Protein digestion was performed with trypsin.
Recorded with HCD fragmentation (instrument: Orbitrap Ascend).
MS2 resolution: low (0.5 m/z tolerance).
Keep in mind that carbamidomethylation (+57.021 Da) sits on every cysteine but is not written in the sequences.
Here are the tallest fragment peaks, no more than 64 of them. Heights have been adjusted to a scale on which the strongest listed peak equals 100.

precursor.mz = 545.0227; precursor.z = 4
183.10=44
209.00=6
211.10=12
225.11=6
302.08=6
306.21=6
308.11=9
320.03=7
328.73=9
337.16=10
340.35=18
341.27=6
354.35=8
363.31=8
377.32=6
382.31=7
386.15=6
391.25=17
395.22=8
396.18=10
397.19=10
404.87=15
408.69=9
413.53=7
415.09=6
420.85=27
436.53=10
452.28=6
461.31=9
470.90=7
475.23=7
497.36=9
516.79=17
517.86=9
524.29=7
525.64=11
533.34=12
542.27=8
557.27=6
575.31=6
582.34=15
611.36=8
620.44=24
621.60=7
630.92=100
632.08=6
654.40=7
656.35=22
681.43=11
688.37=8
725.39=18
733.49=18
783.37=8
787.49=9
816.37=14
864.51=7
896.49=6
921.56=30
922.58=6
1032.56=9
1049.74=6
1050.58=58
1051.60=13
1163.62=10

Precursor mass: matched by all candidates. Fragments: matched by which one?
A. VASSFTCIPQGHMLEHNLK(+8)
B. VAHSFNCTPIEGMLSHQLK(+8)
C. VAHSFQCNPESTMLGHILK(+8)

B
The counts of b and y ions that match are 5 for A, 21 for B and 6 for C.

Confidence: 99%
Interpreted peaks: b3 308.11, b6++ 328.73, b4-H2O 377.32, b4 395.22, y3 396.18, b7++ 408.69, y8++ 461.31, y9-H2O++ 516.79, b5-H2O 524.29, y9++ 525.64, y4 533.34, b5 542.27, y10++ 582.34, y5 620.44, y5 iso1 621.60, y11++ 630.92, b6 656.35, y12++ 681.43, y6 733.49, b7 816.37, y7 864.51, y8 921.56, y8 iso1 922.58, y9-H2O 1032.56, y9 1050.58, y9 iso1 1051.60, y10 1163.62